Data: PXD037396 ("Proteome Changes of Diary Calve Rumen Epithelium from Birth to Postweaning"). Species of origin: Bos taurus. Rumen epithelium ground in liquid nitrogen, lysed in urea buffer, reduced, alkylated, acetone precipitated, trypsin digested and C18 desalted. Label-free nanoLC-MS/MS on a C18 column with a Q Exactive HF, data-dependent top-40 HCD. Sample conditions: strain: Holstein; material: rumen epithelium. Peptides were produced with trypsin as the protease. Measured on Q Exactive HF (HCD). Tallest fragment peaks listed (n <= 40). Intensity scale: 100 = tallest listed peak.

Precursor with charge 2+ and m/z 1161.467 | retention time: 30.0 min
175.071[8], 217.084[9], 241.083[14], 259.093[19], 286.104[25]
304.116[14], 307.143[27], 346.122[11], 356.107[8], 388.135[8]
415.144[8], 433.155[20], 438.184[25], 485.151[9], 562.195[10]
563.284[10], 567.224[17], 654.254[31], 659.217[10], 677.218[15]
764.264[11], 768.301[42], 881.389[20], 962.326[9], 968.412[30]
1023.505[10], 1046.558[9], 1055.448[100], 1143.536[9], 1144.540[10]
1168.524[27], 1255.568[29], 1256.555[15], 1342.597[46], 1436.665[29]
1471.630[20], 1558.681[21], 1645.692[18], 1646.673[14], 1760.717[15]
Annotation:
175.07,b2
241.08,int. EE-H2O
259.09,int. EE
286.10,b3-H2O
304.12,b3
307.14,y2
346.12,int. SEE
388.14,int. EEE
415.14,b4-H2O
433.16,b4
438.18,y3
562.20,b5
567.22,y4
654.25,y5
659.22,b6-H2O
677.22,b6
764.26,b7
768.30,y6
881.39,y7
962.33,b9-H2O
968.41,y8
1055.45,y9
1168.52,y10
1255.57,y11
1342.60,y12
1471.63,y13
1558.68,y14
1645.69,y15
1760.72,y16
Candidates:
1. SSEEEDSSESSISSLNSEMC(+57.02)K: confident
Chemical formula: C88H144N24O45S2
Matched intensity: 83%
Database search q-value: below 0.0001
Protein: SPINK5 protein (SPINK5, A6QQG1)
Residues: 1005-1025